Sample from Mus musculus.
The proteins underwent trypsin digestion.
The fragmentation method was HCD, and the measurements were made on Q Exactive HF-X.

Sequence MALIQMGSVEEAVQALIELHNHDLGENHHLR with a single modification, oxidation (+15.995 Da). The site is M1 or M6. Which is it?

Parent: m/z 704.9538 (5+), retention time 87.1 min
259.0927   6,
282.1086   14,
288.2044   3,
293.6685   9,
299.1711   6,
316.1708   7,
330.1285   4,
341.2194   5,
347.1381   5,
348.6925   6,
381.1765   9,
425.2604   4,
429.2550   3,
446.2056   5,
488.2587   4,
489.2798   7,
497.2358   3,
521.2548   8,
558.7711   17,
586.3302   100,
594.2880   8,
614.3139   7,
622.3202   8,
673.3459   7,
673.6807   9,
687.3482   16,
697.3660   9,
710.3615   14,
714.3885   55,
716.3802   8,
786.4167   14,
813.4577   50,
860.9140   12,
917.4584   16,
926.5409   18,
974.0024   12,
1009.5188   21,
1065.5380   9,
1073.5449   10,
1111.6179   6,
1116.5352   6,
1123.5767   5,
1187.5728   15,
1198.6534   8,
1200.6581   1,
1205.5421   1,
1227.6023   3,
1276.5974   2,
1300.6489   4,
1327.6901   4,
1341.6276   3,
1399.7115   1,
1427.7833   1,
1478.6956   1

Ion evidence (b3 at 316.1708 and b4 at 429.2550) fits M6, not M1. site: M6 | peptide: MALIQM(+15.99)GSVEEAVQALIELHNHDLGENHHLR.

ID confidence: 98%
Ions assigned: 288.20 [y2], 316.17 [b3], 425.26 [y3], 429.26 [b4], 488.26 [y8(2+)], 614.31 [y10(2+)], 673.35 [y17(3+)], 673.68 [y17(3+) isotope], 697.37 [b7-CH4SO], 860.91 [y14(2+)], 917.46 [y15(2+)], 974.00 [y16(2+)], 1009.52 [y17(2+)], 1073.54 [y18(2+)], 1205.54 [b11], 1227.60 [y10], 1276.60 [b12], 1341.63 [y11], 1478.70 [y12]